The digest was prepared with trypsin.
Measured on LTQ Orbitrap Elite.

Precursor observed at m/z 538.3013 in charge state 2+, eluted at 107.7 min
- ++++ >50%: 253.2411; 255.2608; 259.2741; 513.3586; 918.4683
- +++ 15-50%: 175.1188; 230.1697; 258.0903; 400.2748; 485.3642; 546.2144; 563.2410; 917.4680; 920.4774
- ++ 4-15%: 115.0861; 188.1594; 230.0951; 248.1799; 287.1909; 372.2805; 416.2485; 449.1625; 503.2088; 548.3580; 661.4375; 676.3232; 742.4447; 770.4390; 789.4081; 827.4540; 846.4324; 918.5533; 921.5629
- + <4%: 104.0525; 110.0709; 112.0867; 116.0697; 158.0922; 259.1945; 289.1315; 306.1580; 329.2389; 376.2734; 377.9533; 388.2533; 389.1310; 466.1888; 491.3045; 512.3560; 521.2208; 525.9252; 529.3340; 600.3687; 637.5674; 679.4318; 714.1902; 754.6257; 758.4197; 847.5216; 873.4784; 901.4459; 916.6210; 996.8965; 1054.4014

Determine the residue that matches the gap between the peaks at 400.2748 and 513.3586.
The separation is 113.0838, consistent with leucine or isoleucine (L/I) at residue mass 113.0841.

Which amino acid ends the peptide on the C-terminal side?
The residue is arginine (R).

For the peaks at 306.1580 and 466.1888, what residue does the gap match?
Spacing 160.0308 -> cysteine (C) with carbamidomethylation, residue mass 160.0306.

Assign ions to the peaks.
175.1188 y1+
306.1580 y2+
466.1888 y3+
563.2410 y4+
676.3232 y5+
789.4081 y6+
287.1909 b1+
400.2748 b2+
513.3586 b3+
770.4390 b5+
158.0922 y1-NH3+
289.1315 y2-NH3+
449.1625 y3-NH3+
546.2144 y4-NH3+
259.1945 a1+
372.2805 a2+
485.3642 a3+
742.4447 a5+
389.1310 int PC[+57.0215]M
104.0525 immonium M
112.0867 immonium R-NH3
230.1697 tag ion

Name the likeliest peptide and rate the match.
[+229.1629]-GLIPC[+57.0215]MR
Estimated probability: 0.99
Other possibilities: none

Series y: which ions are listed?
y1, y2, y3, y4, y5 and y6.

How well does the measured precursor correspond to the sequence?
The m/z calculates to 538.3013, so the error is 0.0 ppm.